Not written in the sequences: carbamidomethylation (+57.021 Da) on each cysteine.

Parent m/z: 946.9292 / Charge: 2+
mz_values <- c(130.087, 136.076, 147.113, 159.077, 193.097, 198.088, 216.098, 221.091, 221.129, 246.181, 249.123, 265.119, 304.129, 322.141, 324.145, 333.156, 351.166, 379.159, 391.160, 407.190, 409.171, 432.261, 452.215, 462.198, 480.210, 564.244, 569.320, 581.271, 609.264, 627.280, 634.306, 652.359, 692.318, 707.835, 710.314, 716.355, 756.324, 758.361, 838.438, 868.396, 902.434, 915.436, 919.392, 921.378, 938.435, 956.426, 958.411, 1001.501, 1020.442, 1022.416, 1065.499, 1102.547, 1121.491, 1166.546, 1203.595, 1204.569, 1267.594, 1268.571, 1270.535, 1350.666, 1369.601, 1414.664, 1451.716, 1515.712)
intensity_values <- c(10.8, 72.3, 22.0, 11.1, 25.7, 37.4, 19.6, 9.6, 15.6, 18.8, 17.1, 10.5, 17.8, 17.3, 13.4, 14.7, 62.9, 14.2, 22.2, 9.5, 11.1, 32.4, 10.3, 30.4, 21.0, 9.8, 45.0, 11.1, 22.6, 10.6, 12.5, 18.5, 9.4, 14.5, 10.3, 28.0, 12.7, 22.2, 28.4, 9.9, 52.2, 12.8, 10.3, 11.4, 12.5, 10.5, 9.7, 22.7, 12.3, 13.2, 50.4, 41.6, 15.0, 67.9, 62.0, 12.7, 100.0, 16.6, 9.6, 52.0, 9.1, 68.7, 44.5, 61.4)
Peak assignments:
  130.087 y1-NH3
  136.076 Y immonium
  147.113 y1
  159.077 b2
  198.088 b3-H2O
  216.098 b3
  246.181 y2
  304.129 int. GYT-H2O
  322.141 int. GYT
  351.166 a4
  379.159 b4
  409.171 int. SGYT
  432.261 y3
  452.215 a5
  462.198 b5-H2O
  480.210 b5
  569.320 y4
  609.264 b6-H2O
  627.280 b6
  710.314 b7-H2O
First choice: ASGYTFTDYWMHWVK selected as M+1 - 0.85
PTMs: none | Elemental formula: C91H118N20O23S | Theoretical neutral mass: 1890.8399 Da | Matched intensity: 31% | Backbone bonds with an ion: 9 of 14 | Measured neutral mass: 1891.844 Da (M+1 peak) | Residues whose order the peaks leave open: A1-S2, T7-M11

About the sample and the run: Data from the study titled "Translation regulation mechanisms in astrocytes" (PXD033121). Species: Mus musculus. Proteins were cut into peptides with trypsin. MS/MS on Q Exactive HF, fragmentation by HCD.